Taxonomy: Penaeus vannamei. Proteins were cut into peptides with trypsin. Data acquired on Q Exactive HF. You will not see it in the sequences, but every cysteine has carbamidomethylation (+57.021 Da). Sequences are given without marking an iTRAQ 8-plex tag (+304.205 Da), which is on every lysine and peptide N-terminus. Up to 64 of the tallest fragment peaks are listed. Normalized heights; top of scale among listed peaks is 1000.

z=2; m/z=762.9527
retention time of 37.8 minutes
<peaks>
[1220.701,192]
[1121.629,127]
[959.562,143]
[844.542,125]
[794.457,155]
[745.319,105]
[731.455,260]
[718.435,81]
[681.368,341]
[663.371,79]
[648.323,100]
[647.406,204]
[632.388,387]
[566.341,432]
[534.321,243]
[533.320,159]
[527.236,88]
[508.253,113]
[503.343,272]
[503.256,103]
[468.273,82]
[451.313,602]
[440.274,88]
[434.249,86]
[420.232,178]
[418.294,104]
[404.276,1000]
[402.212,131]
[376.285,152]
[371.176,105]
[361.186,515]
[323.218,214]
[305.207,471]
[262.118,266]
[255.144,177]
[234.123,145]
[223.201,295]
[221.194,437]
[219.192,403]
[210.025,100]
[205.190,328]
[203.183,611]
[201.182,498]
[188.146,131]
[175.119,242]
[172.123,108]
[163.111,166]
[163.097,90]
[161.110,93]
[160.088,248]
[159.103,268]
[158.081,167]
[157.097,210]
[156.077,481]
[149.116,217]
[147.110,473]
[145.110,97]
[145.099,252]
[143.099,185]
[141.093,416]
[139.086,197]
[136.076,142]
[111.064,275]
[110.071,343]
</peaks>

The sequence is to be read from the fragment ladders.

Precursor: m/z 762.9527; charge: 2+; neutral mass: 1523.891 Da.

y ladder, read from the C-terminal end, beginning with water plus a proton (19.018):
y1 451.313: +432.295 = K(+304.21)
y2 566.341: +115.028 = D
y3 681.368: +115.027 = possibly D
y4 794.457: +113.089 = L/I
y? 1121.629: +327.172 = a gap (residues unknown)
Gap from the last y ion to MH+: 403.27 = V with the terminal +304.21

b series, reading in from the N-terminus, initial value a proton (1.007):
b1 404.276: +403.269 = V with the terminal +304.21
b2 503.343: +99.067 = V
b3 632.388: +129.045 = E
b4 731.455: +99.067 = V
b5 844.542: +113.087 = L/I
b6 959.562: +115.020 = possibly D
Gap between the last b ion and the whole peptide (MH+, less water): 547.33 = possibly D + K(+304.21)

Together the steps give VVEVL<gap 115.020>DK, with each open stretch written as its mass. Each L may be isoleucine.

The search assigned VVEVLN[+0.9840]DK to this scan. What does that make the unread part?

Gap 115.020 -> N[+0.9840] (115.027)
Its calculated mass is 1523.902 Da, and the precursor gives 1523.891.

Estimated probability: 0.99
Assignments:
m/z 376.285: a1
m/z 404.276: b1
m/z 451.313: y1
m/z 503.343: b2
m/z 566.341: y2
m/z 632.388: b3
m/z 681.368: y3
m/z 731.455: b4
m/z 794.457: y4
m/z 844.542: b5
m/z 959.562: b6
m/z 1121.629: y7